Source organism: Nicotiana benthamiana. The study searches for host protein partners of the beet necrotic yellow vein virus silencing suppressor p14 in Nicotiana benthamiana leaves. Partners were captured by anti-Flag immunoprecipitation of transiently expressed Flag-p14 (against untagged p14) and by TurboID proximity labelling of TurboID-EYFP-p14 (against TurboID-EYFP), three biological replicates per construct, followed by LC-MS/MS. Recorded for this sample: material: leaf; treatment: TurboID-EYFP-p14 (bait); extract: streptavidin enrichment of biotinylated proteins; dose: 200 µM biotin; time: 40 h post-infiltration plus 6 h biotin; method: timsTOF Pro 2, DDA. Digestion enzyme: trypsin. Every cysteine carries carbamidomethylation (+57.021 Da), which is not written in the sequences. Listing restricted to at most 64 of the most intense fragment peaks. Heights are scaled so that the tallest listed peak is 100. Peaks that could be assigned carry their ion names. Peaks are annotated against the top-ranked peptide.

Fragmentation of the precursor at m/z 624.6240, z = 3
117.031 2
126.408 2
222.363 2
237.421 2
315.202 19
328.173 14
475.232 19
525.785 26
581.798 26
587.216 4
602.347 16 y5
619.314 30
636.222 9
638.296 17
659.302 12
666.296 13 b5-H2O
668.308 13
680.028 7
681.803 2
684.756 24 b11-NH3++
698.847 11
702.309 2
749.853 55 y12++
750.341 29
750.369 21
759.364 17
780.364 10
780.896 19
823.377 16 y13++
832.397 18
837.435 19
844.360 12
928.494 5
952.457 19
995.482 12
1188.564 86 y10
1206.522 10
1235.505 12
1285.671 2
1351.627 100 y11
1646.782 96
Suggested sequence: EPFFYGHDNYDQLVK
How sure: 90%
Alternative assignments: none
Modifications: none | Formula: C88H118N20O26 | Mass error: -1.3 ppm | Order taken from the database: E1-P2, G6-Y10, D11-K15